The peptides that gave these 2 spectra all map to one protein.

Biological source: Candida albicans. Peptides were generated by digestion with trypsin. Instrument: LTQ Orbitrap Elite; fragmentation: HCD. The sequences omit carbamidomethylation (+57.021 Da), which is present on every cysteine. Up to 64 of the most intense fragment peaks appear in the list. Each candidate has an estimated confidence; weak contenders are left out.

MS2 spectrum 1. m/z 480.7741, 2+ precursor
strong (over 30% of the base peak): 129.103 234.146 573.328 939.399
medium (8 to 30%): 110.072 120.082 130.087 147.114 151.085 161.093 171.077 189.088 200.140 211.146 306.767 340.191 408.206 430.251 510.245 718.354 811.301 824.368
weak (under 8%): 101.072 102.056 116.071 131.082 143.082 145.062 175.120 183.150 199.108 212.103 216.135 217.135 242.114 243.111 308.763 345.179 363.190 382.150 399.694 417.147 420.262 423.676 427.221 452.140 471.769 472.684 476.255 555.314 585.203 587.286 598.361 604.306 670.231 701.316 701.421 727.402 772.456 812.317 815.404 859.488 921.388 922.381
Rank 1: TSAKPLESK
Reliability: 99%
Peak labels: immonium E at 102.056, y1-H2O at 129.103, y1-NH3 at 130.087, y1 at 147.114, a2 at 161.093, b2-H2O at 171.077, b2 at 189.088, y2-H2O at 216.135, y2 at 234.146, b3-H2O at 242.114, int(PLE) at 340.191, y3-H2O at 345.179, y3 at 363.190, int(PLES) at 427.221, y8^2 at 430.251, precursor-H2O^2 at 471.769, y5-H2O at 555.314, y5 at 573.328, b6 at 598.361, y6 at 701.421, b7 at 727.402, y7 at 772.456, y8 at 859.488

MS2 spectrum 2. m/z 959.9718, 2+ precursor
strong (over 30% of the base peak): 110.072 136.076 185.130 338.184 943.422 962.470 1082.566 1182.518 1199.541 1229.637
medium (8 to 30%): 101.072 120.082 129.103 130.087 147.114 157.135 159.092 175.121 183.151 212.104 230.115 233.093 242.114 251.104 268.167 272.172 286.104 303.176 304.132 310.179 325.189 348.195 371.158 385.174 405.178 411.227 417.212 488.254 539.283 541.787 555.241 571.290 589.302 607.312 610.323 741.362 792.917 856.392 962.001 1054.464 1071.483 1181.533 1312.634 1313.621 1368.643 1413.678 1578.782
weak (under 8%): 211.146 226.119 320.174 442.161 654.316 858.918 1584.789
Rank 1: ALYSATIQQSDMAQTYK
Reliability: 99%
Peak labels: immonium Q at 101.072, y1-H2O at 129.103, y1-NH3 at 130.087, immonium Y at 136.076, y1 at 147.114, a2 at 157.135, b2 at 185.130, int(QT-H2O) at 212.104, int(QT) at 230.115, int(YS-H2O) at 233.093, int(YS) at 251.104, y2 at 310.179, b3 at 348.195, y3 at 411.227, b4-H2O at 417.212, b5-H2O at 488.254, y4 at 539.283, b6-H2O at 589.302, b6 at 607.312, y5 at 610.323, y6 at 741.362, y7 at 856.392, y8 at 943.422, y9-NH3 at 1054.464, y9 at 1071.483, y10-H2O at 1181.533, y10-NH3 at 1182.518, y10 at 1199.541, y11 at 1312.634, y12 at 1413.678

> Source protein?
ATP synthase subunit 5, mitochondrial (ATP5, Q5A7P7).

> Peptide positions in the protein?
ALYSATIQQSDMAQTYK (33-49), TSAKPLESK (134-142).

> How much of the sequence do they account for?
Sequence coverage is 13% (26 of 205 residues).